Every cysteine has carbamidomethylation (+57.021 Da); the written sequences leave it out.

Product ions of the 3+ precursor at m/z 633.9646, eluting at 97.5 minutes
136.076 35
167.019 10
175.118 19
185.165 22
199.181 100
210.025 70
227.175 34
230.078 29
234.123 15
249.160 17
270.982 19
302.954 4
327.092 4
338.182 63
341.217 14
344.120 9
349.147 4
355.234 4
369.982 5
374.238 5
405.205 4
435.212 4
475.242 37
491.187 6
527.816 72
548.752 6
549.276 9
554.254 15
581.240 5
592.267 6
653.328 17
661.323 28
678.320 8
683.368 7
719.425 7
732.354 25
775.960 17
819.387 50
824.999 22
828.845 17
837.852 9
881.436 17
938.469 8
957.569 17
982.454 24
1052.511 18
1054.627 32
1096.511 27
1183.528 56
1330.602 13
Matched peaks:
* 175.118 = y1 +R
* 338.182 = y2 +Y
* 475.242 = y3 +H
* 661.323 = y4 +W
* 732.354 = y5 +A
* 819.387 = y6 +S
* 982.454 = y7 +Y
* 1096.511 = y8 +N
* 548.752 = y8++
* 1183.528 = y9 +S
* 592.267 = y9++
* 1330.602 = y10 +F
* 227.175 = b2 +LI
* 341.217 = b3 +N
* 828.845 = y13-NH3++
* 199.181 = a2
* 230.078 = ND internal
* 344.120 = NDN internal
* 491.187 = NDNF internal
* 136.076 = imm. Y
Candidates, best first:
#1 LINDNFSNYSAWHYR | near certain
PTMs: none; Elemental formula: C87H118N24O25; Calculated mass: 1898.8700 Da; Matched intensity: 56%; Bond coverage: 12 of 14; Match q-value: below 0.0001; From protein: Geranylgeranyl transferase type-2 subunit alpha (CELE_M57.2, Q9TYY0); Location: 186-200; Taxon: Caenorhabditis elegans; Observed mass: 1898.872 Da; Stretches of unproven order: D4-N5

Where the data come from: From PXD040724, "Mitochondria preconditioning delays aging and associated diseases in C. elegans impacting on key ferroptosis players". The origin of the sample is Caenorhabditis elegans. Sample details: material: whole worms; extract: tryptic digest of worm lysate. Peptides were produced with trypsin as the protease. Data were collected on Q Exactive.